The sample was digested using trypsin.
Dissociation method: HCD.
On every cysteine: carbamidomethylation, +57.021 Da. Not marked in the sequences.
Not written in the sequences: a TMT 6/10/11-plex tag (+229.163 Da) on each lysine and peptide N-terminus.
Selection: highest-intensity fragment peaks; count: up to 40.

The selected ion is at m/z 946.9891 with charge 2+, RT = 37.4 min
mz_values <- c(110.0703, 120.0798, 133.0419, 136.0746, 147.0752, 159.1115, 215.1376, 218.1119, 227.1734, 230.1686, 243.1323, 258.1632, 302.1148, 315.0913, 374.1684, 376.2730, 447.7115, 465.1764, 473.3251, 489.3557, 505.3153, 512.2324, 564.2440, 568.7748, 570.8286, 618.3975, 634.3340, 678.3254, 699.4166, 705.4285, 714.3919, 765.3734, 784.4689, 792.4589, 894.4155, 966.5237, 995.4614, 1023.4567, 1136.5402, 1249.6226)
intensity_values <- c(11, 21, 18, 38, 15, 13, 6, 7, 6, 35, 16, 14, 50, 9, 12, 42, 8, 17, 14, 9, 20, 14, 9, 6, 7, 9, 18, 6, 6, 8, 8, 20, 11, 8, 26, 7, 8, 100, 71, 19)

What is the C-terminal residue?
Glutamine (Q).

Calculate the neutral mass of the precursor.
Subtract 1.00728 from the m/z and multiply the result by 2: 1891.964 Da.

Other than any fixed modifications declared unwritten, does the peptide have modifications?
Negative.

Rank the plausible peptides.
QFEMEELILELAAQ (99%)

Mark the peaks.
120.0798: imm. F
147.0752: y1
218.1119: y2
230.1686: whole tag
634.3340: b3
765.3734: b4
894.4155: b5
995.4614: a6
1023.4567: b6
1136.5402: b7
1249.6226: b8